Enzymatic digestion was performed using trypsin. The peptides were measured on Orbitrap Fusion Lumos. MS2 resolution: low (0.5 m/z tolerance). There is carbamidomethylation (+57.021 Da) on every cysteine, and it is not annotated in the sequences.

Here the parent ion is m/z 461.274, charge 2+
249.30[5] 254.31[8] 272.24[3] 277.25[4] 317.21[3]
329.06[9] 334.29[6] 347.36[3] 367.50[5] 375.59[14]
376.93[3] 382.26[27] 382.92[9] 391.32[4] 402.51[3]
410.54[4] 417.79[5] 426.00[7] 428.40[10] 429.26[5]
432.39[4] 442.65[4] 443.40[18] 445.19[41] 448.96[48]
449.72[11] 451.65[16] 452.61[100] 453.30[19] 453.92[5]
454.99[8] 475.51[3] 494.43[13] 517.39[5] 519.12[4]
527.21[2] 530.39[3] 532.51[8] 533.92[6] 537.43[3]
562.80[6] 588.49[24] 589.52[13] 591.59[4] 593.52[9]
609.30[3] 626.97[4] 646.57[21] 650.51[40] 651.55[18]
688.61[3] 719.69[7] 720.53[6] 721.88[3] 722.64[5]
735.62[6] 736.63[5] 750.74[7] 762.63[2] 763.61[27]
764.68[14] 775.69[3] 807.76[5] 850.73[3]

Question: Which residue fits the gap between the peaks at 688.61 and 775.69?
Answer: A difference of 87.08 is observed; it matches serine (S), residue mass 87.03.

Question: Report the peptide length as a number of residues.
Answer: Number of residues: 9.

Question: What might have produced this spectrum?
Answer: ASLGVFLSK
P(correct): 99%
Alternatives: none in contention

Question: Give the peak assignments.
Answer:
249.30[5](unknown) 254.31[8](b(3)-H2O) 272.24[3](b(3)) 277.25[4](unknown) 317.21[3](unknown)
329.06[9](unknown) 334.29[6](unknown) 347.36[3](y(3)) 367.50[5](unknown) 375.59[14](unknown)
376.93[3](unknown) 382.26[27](y(7)^2) 382.92[9](unknown) 391.32[4](unknown) 402.51[3](unknown)
410.54[4](unknown) 417.79[5](unknown) 426.00[7](unknown) 428.40[10](b(5)) 429.26[5](unknown)
432.39[4](unknown) 442.65[4](unknown) 443.40[18](unknown) 445.19[41](unknown) 448.96[48](unknown)
449.72[11](unknown) 451.65[16](unknown) 452.61[100](precursor-H2O^2) 453.30[19](unknown) 453.92[5](unknown)
454.99[8](unknown) 475.51[3](unknown) 494.43[13](y(4)) 517.39[5](unknown) 519.12[4](unknown)
527.21[2](unknown) 530.39[3](unknown) 532.51[8](unknown) 533.92[6](unknown) 537.43[3](unknown)
562.80[6](unknown) 588.49[24](unknown) 589.52[13](unknown) 591.59[4](unknown) 593.52[9](y(5))
609.30[3](unknown) 626.97[4](unknown) 646.57[21](unknown) 650.51[40](y(6)) 651.55[18](y(6) isotope)
688.61[3](b(7)) 719.69[7](unknown) 720.53[6](unknown) 721.88[3](unknown) 722.64[5](unknown)
735.62[6](unknown) 736.63[5](unknown) 750.74[7](unknown) 762.63[2](unknown) 763.61[27](y(7))
764.68[14](y(7) isotope) 775.69[3](b(8)) 807.76[5](unknown) 850.73[3](unknown)

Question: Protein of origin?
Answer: NADP-dependent oxidoreductase domain-containing protein (SELMODRAFT_156405, D8SLH6), residues 295 to 303.

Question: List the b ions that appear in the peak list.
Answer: b3, b5, b7 and b8.